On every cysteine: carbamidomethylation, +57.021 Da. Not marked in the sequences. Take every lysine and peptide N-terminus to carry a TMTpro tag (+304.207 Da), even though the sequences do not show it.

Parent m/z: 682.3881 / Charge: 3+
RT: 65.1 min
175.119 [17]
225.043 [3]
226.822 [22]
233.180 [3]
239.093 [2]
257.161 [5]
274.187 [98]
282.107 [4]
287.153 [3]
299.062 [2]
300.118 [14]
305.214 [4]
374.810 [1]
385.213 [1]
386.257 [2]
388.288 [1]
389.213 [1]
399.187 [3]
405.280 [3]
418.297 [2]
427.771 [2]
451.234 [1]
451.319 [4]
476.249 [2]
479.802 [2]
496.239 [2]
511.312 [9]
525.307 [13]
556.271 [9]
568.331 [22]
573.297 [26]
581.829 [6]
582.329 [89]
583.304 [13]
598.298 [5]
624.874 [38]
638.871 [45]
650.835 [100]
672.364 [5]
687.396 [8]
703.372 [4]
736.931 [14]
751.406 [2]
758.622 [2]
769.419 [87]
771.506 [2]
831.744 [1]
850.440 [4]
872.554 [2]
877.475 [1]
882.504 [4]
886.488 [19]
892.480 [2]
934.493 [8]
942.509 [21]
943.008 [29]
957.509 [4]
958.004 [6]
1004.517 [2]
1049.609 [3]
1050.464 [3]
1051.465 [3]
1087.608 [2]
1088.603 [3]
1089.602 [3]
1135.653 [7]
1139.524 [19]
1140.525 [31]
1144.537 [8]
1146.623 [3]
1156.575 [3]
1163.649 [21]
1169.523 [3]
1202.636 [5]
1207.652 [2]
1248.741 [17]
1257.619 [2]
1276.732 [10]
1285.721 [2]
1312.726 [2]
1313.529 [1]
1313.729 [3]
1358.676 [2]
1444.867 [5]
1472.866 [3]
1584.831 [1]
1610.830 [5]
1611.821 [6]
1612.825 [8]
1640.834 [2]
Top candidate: RLLTTCNIPVPSDVR 99%
PTMs: only the fixed ones
Molecular formula: C82[13C]7H154N24[15N]2O26S
Calculated mass: 2044.1424 Da
Error: +0.0 ppm
Intensity explained: 56%
Backbone bonds with an ion: 13 of 14
Order taken from the database: none
Annotated peaks: 274.187 (y2); 582.329 (b7++); 769.419 (y7); 638.871 (b8++); 573.297 (y5); 1163.649 (b7); 886.488 (b13++); 1248.741 (a8); 175.119 (y1); 736.931 (b10++); 300.118 (int. PSD); 525.307 (b6++); 1276.732 (b8); 556.271 (y5-NH3); 687.396 (b9++); 1135.653 (a7); 1444.867 (a10); 672.364 (y6); 257.161 (y2-NH3); 882.504 (y8); 305.214 (whole tag); 282.107 (int. PSD-H2O); 1146.623 (b7-NH3); 287.153 (y5++); 1472.866 (b10); 1049.609 (b6); 1156.575 (y10); 399.187 (int. VPSD); 1358.676 (y12); 771.506 (b4-NH3); 496.239 (int. PVPSD); 872.554 (b5-NH3); 1257.619 (y11); 386.257 (b4-NH3++); 751.406 (y7-H2O); 476.249 (y4); 877.475 (b13-H2O++); 389.213 (y3); 1584.831 (y14); 385.213 (y7++)

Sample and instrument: Digestion was done with trypsin. Analysis was carried out on Orbitrap Fusion Lumos.